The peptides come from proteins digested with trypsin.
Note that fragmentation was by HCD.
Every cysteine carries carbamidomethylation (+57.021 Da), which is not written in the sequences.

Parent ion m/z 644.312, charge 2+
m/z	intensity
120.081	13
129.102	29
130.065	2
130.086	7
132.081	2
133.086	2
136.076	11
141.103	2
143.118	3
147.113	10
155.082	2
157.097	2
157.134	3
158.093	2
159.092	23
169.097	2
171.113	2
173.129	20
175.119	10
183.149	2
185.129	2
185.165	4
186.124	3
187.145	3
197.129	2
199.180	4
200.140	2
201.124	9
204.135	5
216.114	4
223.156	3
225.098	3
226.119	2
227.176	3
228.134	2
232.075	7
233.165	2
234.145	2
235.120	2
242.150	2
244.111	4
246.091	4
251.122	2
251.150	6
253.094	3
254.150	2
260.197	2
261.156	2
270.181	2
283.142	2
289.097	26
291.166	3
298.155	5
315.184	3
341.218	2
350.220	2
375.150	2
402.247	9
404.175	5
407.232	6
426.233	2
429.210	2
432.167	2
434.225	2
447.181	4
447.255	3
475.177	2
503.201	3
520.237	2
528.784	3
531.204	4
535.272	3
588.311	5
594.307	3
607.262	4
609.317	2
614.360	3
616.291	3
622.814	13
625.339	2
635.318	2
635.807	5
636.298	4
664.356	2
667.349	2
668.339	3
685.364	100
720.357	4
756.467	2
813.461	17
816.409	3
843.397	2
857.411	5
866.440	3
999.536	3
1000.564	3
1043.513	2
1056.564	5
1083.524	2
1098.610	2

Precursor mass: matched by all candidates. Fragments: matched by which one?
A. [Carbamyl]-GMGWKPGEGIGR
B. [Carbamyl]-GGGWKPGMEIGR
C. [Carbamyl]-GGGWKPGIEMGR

Select A ([Carbamyl]-GMGWKPGEGIGR).

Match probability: 90%
Identified fragments: internal-GI-CO at 143.118 | internal-PG at 155.082 | y1-NH3 at 158.093 | imm(W) at 159.092 | internal-GI at 171.113 | y1 at 175.119 | internal-GIG at 228.134 | b2 at 232.075 | b3 at 289.097 | internal-WK at 315.184 | internal-MGW at 375.150 | y4 at 402.247 | y8 2+ at 407.232 | a4 at 447.181 | b4 at 475.177 | b10-NH3 2+ at 520.237 | y10 2+ at 528.784 | y6 at 588.311 | y11 2+ at 594.307 | precursor-H2O 2+ at 635.318 | precursor-NH3 2+ at 635.807 | y7-H2O at 667.349 | y7-NH3 at 668.339 | y7 at 685.364 | y8 at 813.461 | y9 at 999.536 | y10 at 1056.564